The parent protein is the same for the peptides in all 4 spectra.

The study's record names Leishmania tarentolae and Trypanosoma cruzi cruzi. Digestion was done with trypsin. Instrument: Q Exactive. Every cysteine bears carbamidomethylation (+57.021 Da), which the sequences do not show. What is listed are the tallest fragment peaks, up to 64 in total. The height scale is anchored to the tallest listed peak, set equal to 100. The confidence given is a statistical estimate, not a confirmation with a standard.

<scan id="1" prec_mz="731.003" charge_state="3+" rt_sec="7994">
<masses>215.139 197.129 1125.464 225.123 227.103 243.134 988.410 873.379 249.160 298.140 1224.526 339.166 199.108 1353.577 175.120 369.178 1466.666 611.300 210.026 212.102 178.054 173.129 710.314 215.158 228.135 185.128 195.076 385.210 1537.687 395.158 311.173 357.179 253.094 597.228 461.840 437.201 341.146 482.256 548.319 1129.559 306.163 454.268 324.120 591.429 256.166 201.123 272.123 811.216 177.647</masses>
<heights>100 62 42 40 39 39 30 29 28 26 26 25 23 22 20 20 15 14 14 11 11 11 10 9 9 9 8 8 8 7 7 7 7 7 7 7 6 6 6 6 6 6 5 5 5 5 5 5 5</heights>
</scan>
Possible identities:
1) ELNPEAALEVHDYLCMMR	near certain, 99%
Marked peaks:
y1	175.120
int. AL	185.128
int. PE-28	199.108
int. NP	212.102
a2	215.139
b2-18	225.123
int. PE	227.103
int. LN	228.135
b2	243.134
int. HD	253.094
int. AAL	256.166
int. EAA	272.123
int. PEA	298.140
y2	306.163
b3-18	339.166
int. NPE	341.146
b3	357.179
int. PEAA	369.178
int. EAAL	385.210
y3	437.201
y4	597.228
y5	710.314
y6	873.379
y7	988.410
y8	1125.464
y9	1224.526
y10	1353.577
y11	1466.666
y12	1537.687

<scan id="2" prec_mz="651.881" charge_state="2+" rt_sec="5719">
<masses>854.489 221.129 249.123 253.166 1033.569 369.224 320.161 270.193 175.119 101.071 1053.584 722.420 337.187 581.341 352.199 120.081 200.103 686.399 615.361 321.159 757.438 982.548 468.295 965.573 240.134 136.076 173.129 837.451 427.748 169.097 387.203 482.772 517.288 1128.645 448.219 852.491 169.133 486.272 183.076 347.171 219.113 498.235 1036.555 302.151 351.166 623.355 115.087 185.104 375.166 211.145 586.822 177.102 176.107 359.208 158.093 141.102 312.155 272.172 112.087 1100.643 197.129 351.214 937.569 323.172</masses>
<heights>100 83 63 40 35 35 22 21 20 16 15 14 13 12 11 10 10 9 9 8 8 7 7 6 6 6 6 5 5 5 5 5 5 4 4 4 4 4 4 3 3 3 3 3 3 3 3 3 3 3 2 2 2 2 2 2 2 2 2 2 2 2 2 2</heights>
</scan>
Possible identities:
1) LRPVDVTALYR	near certain, 99%
Marked peaks:
R-17 immonium	112.087
Y immonium	136.076
y1-17	158.093
y1	175.119
b2-17	253.166
b2	270.193
int. PVD	312.155
y2-17	321.159
y9^2+	517.288
b5	581.341
y10-17^2+	586.822
y5	623.355
y6	722.420
y7	837.451
b8	852.491
b9	965.573
y9	1033.569
a10	1100.643
b10	1128.645
Further peaks fit a co-eluting peptide: TFAQPAAFVPPR, charge 2, m/z 651.35; its peaks: b2 249.123, y2 272.172, b3 320.161, y3 369.224, b4 448.219, y4 468.295, y5 615.361, y6 686.399, y7 757.438, y8 854.489, y9 982.548, y10 1053.584

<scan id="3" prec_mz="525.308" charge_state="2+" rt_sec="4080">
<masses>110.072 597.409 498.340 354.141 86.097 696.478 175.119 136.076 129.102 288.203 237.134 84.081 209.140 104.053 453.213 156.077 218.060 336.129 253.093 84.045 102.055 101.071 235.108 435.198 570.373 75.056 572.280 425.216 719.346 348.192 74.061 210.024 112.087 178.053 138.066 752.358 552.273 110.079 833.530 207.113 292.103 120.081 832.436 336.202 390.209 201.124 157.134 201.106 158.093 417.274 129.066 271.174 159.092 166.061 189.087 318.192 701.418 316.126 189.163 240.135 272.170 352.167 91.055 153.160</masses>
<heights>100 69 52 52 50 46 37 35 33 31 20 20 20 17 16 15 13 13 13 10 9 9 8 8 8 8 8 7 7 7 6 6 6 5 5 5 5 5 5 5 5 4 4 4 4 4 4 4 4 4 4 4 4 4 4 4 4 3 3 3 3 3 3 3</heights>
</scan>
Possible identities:
1) TDHVVPLLR	near certain, 99%
Marked peaks:
a1	74.061
L/I immonium	86.097
H immonium	110.072
R-17 immonium	112.087
y1-17	158.093
y1	175.119
a2	189.087
int. HV-28	209.140
int. HV	237.134
int. DH	253.093
y2-17	271.174
y2	288.203
b3-18	336.129
int. HVV	336.202
b3	354.141
y7^2+	417.274
a4	425.216
b4-18	435.198
b4	453.213
y4	498.340
b5	552.273
y5	597.409
y6	696.478
y7	833.530

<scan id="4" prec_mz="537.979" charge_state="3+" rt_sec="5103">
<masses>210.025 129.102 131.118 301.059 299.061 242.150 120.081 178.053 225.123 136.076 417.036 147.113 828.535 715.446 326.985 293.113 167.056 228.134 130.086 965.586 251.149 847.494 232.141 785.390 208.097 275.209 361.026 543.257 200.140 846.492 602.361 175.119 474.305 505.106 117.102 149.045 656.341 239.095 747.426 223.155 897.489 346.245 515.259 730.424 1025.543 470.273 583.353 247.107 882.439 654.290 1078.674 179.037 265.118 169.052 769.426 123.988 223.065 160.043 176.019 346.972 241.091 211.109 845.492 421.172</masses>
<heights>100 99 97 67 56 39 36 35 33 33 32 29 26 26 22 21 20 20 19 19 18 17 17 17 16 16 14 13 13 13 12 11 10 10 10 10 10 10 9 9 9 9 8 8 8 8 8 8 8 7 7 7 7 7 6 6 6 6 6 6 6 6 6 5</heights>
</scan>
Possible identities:
1) LQYELHLLQQAKK	near certain, 99%
Marked peaks:
y1-18	129.102
y1-17	130.086
Y immonium	136.076
y1	147.113
b2-17	225.123
b2	242.150
y2	275.209
y3	346.245
int. QYE	421.172
y4	474.305
int. YELH	543.257
y5	602.361
y6	715.446
y7	828.535
b7	897.489
y8	965.586
y9	1078.674

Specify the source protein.
Uncharacterized protein (LtaPh_3028900, A0A640KMF6, Leishmania tarentolae).

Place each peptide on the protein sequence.
LQYELHLLQQAKK (122-134), ELNPEAALEVHDYLCMMR (143-160), LRPVDVTALYR (236-246), TDHVVPLLR (340-348).

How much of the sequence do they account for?
Residue count: 51 covered of 457 total (11%).